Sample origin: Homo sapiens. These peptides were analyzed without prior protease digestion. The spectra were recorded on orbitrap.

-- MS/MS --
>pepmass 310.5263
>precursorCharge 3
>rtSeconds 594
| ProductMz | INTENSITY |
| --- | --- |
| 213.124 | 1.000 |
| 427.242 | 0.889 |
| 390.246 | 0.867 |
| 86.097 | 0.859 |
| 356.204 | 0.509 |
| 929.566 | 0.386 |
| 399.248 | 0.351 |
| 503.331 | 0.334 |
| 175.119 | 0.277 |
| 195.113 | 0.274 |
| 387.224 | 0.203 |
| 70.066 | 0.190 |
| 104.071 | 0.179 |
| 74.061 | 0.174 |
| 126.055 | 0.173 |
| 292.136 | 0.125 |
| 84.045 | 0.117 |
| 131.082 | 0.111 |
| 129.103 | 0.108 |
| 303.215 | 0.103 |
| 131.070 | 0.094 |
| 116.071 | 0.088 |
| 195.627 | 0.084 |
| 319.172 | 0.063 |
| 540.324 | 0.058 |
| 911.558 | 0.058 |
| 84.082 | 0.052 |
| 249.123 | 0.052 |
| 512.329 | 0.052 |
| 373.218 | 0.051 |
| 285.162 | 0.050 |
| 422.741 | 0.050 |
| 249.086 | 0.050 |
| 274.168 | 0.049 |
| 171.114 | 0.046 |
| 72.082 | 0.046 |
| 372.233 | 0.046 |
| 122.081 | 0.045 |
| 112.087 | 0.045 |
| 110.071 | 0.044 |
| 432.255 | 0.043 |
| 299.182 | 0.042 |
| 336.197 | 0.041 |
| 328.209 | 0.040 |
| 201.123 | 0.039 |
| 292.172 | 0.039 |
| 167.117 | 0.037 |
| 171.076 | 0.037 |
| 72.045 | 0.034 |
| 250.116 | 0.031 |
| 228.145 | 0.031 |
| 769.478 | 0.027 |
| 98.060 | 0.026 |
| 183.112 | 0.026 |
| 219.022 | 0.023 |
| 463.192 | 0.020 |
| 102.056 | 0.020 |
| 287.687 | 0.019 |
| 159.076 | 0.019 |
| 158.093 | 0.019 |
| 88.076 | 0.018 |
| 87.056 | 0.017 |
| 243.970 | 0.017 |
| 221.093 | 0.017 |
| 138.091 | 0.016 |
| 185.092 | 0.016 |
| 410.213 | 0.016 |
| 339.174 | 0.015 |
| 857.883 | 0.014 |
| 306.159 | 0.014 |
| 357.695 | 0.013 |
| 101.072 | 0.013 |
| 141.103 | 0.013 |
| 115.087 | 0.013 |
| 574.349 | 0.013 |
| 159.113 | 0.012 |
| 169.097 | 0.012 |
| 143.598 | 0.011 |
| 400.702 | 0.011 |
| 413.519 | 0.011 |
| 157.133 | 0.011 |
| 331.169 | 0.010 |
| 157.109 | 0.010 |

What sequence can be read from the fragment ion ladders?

From precursor m/z 310.5263 and charge 3+, the neutral mass comes to 928.557 Da.

y-ion series, C-terminus onward, starting at 19.018 (water plus a proton):
y1 175.119: +156.101 = R
y2 303.215: +128.096 = K
y3 390.246: +87.031 = S
y4 503.331: +113.085 = L/I
The whole peptide (MH+) lies 426.23 above the last y ion, matching residues left unassigned

b ladder, starting at 1.007 for a proton, read from the N-terminus:
b2 228.145: +227.138 = a gap that fits A + R, or L/I + N, or Q + V (order open)
b3 299.182: +71.037 = A
b4 356.204: +57.022 = G
b5 427.242: +71.038 = A
b6 540.324: +113.082 = L/I
Gap between the last b ion and the whole peptide (MH+, less water): 371.23 = residues left unassigned

These steps get as far as {227.138}AGALSKR, leaving the gaps open. Read L as L or I.

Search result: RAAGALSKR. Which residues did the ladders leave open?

- RA: calculated 227.138, observed 227.138
Total: 928.557 Da calculated, 928.557 Da from the precursor.

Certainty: 99%
Assignments:
mz,ion
84.08,imm. K-NH3
86.10,imm. L/I
112.09,imm. R-NH3
143.60,y2-NH3++
157.11,y1-H2O
158.09,y1-NH3
175.12,y1
183.11,int(LS-H2O)
195.63,y3++
201.12,int(LS)
228.15,b2
287.69,y5++
299.18,b3
303.22,y2
328.21,a4
339.17,b4-NH3
356.20,b4
372.23,y3-H2O
373.22,y3-NH3
390.25,y3
399.25,a5
410.21,b5-NH3
427.24,b5
503.33,y4
512.33,a6
540.32,b6
929.57,precursor